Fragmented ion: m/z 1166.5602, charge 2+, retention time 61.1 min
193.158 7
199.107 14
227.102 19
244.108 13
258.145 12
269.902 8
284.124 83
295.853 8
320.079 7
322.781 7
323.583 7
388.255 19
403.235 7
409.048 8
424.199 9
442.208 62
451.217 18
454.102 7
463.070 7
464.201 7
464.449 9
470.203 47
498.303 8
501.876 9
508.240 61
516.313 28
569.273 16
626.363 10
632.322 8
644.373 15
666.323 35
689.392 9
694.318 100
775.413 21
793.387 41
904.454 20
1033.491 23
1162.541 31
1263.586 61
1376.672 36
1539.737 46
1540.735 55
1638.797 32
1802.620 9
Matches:
- (pyro)-QLPEGWVYLTEEEMQQLQK (secure)
Mods: cyclisation to pyroglutamate on the N-terminus
Calculated monoisotopic mass: 2331.1093 Da
Explained intensity: 81%
Bonds covered: 13 of 18
Protein: Mitochondrial respiratory chain complexes assembly protein rca1-like protein (CTHT_0029080, G0S820)
Location: 71-89
Identified fragments: 199.107 (int PE-CO) | 227.102 (int PE) | 244.108 (int GW) | 258.145 (y2-NH3) | 284.124 (int PEG) | 388.255 (y3) | 451.217 (b4) | 470.203 (int PEGW) | 498.303 (y4-H2O) | 508.240 (b5) | 516.313 (y4) | 569.273 (int PEGWV) | 644.373 (y5) | 666.323 (a6) | 694.318 (b6) | 775.413 (y6) | 793.387 (b7) | 904.454 (y7) | 1033.491 (y8) | 1162.541 (y9) | 1263.586 (y10) | 1376.672 (y11) | 1539.737 (y12) | 1540.735 (y12 M+1) | 1638.797 (y13)

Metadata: The material is from Thermochaetoides thermophila. The sample: material: purified mitochondrial complex I. The protease here was trypsin. Mass spectrometer Orbitrap Fusion Lumos, fragmentation HCD.